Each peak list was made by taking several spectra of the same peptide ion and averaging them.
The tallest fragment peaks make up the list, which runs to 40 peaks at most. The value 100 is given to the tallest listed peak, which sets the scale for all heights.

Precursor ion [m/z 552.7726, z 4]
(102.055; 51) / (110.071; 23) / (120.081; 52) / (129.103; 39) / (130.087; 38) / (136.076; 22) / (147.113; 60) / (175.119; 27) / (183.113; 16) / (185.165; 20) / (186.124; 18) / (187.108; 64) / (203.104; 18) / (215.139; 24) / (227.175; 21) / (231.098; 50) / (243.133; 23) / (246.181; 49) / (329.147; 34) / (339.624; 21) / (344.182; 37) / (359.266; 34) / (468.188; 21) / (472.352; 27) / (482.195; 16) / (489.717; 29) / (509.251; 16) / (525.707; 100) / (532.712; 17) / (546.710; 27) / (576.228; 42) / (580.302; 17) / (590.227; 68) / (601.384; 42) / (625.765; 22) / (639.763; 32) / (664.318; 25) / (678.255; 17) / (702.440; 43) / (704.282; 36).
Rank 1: DVNVPDIGSDEVEVTEILVK with a potassium ion in place of a proton (+37.956 Da); the site is not settled
Chance of being right: 90%
From protein: Dihydrolipoyllysine-residue acetyltransferase component of pyruvate dehydrogenase complex (aceF, P06959)
Fragment ions: 147.113 y1, 246.181 y2, 359.266 y3, 472.352 y4, 702.440 y6, 329.147 b3, 678.255 b6, 129.103 y1-H2O, 130.087 y1-NH3, 187.108 a2, 344.182 internal TEI, 102.055 immonium E

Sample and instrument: The sample under study is from Escherichia coli. The method of fragmentation was HCD.